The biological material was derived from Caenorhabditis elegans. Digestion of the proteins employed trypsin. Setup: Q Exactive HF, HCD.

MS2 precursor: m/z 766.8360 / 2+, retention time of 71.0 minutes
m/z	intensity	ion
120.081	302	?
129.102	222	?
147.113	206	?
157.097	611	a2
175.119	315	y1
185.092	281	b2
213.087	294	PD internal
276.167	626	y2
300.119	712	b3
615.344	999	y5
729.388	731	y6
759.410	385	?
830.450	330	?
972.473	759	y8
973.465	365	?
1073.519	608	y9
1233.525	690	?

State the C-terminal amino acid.
That is arginine (R).

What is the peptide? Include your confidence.
SPDC[Carbamidomethyl]TNENPLETR - high

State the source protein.
Sodium/potassium-transporting ATPase subunit alpha (eat-6, Q27461), residues 206 to 218.

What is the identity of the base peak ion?
At m/z 615.344 the ion is y5, which denotes the last 5 residues (PLETR), charge 1+.

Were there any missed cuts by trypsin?
None present.

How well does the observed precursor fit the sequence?
Since the calculated m/z is 766.8359, the error works out to +0.1 ppm.